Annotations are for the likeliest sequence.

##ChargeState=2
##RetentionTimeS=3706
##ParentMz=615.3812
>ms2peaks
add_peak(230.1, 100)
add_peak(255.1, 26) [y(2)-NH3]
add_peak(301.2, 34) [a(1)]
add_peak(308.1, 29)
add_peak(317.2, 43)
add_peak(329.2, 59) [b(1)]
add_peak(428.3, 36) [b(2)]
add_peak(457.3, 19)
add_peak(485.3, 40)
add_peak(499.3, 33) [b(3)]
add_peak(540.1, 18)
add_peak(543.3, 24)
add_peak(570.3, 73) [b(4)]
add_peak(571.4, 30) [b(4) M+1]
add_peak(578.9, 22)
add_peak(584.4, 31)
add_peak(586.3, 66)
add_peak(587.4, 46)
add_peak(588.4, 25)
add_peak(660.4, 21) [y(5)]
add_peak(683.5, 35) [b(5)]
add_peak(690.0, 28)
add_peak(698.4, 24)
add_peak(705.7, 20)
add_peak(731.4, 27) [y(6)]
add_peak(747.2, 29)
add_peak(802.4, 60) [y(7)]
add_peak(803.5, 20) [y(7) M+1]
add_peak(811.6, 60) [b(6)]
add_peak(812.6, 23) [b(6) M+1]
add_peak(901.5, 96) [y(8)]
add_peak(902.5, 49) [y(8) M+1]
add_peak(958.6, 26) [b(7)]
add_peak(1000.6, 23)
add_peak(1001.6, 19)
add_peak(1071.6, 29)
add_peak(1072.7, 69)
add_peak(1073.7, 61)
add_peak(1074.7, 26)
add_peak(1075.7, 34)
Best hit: (+229.16)-VVAALQFPR, probability 99%
Elemental formula: C55[13C]4H97N14[15N]O13 | Matched intensity: 46% | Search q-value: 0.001 | Measured neutral mass: 1228.748 Da | Stretches of unproven order: P8-R9

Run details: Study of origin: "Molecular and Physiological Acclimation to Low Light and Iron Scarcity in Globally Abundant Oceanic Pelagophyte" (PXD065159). Material from Pelagomonas calceolata was analysed. Conditions of this sample: strain: CCMP1756; material: cells; medium: Aquil synthetic seawater; mixed conditions: iron replete, deplete and resupply at high and low light, day and night, plus pooled reference; fraction: 10. Protease used: trypsin. Instrument = LTQ Orbitrap Velos; fragmentation = CID. Low-resolution MS/MS; allow 0.5 m/z on fragment masses.